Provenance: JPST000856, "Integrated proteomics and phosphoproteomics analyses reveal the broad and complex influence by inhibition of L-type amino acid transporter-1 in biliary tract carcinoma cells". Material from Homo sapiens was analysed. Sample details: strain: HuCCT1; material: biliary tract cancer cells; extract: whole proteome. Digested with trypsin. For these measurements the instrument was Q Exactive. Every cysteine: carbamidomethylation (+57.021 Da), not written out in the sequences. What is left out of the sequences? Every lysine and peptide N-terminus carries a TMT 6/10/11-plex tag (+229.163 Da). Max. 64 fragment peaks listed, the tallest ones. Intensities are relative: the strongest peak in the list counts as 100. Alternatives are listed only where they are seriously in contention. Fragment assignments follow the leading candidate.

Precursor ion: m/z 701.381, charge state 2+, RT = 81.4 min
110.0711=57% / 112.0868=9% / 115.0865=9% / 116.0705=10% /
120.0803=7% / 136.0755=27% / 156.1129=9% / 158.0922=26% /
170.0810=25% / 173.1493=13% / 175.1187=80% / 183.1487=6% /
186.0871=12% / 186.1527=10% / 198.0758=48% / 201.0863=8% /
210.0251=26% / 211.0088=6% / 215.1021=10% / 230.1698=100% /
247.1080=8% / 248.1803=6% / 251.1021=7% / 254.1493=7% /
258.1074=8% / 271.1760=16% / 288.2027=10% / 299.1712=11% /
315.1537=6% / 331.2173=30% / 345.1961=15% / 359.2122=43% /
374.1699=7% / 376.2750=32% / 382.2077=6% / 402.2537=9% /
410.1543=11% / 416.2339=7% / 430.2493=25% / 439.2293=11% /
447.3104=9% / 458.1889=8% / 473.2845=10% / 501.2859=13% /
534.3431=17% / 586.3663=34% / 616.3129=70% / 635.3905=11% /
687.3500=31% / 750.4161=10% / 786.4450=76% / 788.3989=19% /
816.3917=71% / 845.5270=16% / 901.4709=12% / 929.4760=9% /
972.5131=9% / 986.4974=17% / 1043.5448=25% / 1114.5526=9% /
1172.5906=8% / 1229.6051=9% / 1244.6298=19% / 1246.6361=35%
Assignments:
m/z 112.09: imm R-NH3
m/z 158.09: y1-NH3
m/z 175.12: y1
m/z 186.09: int(GQ)
m/z 201.09: int(AE)
m/z 230.17: intact tag
m/z 258.11: int(AAD)
m/z 271.18: y2-NH3
m/z 288.20: y2
m/z 299.17: int(LGQ)
m/z 331.22: a1
m/z 359.21: b1
m/z 402.25: a2
m/z 430.25: b2
m/z 473.28: y4
m/z 501.29: b3
m/z 586.37: y5
m/z 616.31: b4
m/z 687.35: b5
m/z 786.45: y7
m/z 788.40: a6
m/z 816.39: b6
m/z 901.47: y8
m/z 929.48: b7
m/z 972.51: y9
m/z 986.50: b8
m/z 1043.54: y10
m/z 1114.55: b9
Match: EAADAELGQLR
Confidence: confident, 99%
Next best: n/a
Modified residues: only the fixed ones
Elemental formula: C56[13C]4H101N16[15N]O21
Monoisotopic mass: 1400.7462 Da
Intensity explained: 60%
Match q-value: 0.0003
From protein: Golgin subfamily A member 3 (GOLGA3, Q08378)
Species: Homo sapiens
Neutral mass: 1400.747 Da
Stretches of unproven order: none